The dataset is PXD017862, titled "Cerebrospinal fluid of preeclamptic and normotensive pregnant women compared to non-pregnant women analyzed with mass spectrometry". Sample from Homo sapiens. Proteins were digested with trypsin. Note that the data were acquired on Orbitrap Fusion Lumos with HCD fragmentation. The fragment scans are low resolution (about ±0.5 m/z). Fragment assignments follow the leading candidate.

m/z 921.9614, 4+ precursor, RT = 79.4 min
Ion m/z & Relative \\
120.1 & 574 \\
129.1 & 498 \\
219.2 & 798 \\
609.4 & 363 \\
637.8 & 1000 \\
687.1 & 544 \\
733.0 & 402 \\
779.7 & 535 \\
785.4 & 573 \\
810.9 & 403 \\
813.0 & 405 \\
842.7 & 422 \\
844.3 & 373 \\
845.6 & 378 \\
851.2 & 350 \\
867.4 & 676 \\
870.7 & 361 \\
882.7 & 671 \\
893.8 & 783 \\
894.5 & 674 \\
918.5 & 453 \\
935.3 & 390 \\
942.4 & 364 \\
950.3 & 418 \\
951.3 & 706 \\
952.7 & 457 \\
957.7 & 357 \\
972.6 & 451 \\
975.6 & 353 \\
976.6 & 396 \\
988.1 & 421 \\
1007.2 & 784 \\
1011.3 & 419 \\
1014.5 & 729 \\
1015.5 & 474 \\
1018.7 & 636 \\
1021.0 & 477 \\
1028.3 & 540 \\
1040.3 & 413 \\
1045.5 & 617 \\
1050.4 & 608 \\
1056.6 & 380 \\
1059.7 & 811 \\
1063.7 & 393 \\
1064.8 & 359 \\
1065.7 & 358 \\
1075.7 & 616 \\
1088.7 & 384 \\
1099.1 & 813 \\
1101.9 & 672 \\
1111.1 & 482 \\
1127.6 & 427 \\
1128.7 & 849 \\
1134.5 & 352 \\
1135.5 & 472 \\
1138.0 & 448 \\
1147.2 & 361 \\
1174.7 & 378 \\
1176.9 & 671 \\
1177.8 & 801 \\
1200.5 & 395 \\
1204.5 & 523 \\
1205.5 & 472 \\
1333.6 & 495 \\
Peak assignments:
- 120.1: imm. F
- 129.1: y1-H2O
- 219.2: a2
- 609.4: y5
- 867.4: y7
- 893.8: b15^2
- 950.3: b16^2 or y15^2
- 976.6: b8
- 1007.2: y16^2
- 1014.5: y8
- 1015.5: y8 M+1
- 1075.7: b9
- 1127.6: y9
- 1135.5: b19^2
- 1176.9: y19^2
- 1204.5: b10
- 1205.5: b10 M+1
- 1333.6: b11
Best match: VFDEFKPLVEEPQNLIKQNC(cam)ELFEQ(deam)LGEYK
Confidence: probable, 90%
Modified residues: carbamidomethylation on C20 and deamidation on Q25; Matched intensity: 31%; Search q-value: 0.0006; Taxon: Homo sapiens; Precursor neutral mass: 3683.816 Da; Order taken from the database: V1-L8, P12-N14, I16-N19, C20-E21, E24-Q25, L26-K30